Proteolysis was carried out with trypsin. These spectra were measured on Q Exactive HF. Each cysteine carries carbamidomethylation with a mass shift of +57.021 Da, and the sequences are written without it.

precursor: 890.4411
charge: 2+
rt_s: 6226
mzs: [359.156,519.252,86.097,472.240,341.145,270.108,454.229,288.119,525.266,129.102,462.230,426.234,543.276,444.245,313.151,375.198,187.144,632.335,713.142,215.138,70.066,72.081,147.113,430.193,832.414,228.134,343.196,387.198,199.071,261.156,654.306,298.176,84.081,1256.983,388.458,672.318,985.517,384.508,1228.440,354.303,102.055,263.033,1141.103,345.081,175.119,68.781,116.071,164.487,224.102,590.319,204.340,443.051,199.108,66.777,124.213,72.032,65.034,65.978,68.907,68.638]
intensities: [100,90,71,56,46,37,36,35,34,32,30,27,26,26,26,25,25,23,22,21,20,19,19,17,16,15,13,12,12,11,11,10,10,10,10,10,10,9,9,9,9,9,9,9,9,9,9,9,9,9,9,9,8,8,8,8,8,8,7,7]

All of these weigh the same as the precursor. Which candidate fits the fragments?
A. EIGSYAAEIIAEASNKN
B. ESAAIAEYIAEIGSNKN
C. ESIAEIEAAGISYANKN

Best fit: B
A count of matched b and y ions gives 3 for A, 11 for B and 2 for C.

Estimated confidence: confident
Peak labels:
b4	359.156
y5	519.252
immonium L/I	86.097
b5	472.240
b4-H2O	341.145
b3-H2O	270.108
b5-H2O	454.229
b3	288.119
b6-H2O	525.266
y4	462.230
b6	543.276
a5	444.245
y3	375.198
y6	632.335
y8	832.414
int. SAAI	343.196
int. GSNK	387.198
b2-H2O	199.071
y2	261.156
b7-H2O	654.306
immonium K-NH3	84.081
b7	672.318
a1	102.055